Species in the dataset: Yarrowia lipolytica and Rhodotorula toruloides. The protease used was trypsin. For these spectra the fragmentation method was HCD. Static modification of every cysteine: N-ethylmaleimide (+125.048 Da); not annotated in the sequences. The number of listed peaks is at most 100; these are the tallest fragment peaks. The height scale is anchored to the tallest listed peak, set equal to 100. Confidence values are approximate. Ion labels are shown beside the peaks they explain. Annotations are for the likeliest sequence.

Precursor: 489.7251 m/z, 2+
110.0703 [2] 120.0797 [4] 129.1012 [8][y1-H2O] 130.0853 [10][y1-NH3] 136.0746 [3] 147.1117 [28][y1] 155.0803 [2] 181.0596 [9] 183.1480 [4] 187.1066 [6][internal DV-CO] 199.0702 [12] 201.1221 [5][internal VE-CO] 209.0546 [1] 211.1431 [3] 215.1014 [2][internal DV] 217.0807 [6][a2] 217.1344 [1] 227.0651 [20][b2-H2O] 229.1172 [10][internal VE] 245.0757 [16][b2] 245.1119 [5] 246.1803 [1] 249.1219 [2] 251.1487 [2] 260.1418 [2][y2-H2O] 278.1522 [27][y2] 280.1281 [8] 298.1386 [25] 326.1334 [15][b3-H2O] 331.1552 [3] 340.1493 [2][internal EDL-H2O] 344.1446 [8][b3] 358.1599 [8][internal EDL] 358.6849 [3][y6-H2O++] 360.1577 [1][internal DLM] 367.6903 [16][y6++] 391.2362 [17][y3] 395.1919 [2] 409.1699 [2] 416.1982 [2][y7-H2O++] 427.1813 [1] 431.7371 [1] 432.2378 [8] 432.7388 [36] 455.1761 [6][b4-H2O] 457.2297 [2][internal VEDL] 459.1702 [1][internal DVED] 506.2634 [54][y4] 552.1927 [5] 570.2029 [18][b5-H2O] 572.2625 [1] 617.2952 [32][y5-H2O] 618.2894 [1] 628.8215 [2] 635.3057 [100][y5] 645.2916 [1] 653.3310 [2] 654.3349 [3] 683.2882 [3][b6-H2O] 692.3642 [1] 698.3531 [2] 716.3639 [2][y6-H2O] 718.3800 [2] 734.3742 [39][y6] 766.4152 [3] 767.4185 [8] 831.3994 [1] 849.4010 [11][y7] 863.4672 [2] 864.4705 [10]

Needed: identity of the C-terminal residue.
Residue: lysine (K).

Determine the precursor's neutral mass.
977.436 Da, calculated as (m/z − 1.00728) × 2.

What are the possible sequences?
- EDVEDLMK (confident)

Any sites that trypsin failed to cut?
No.

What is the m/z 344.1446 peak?
That's b3 at m/z 344.1446, in other words the first 3 residues (EDV), charge 1+.

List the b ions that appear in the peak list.
b2 and b3.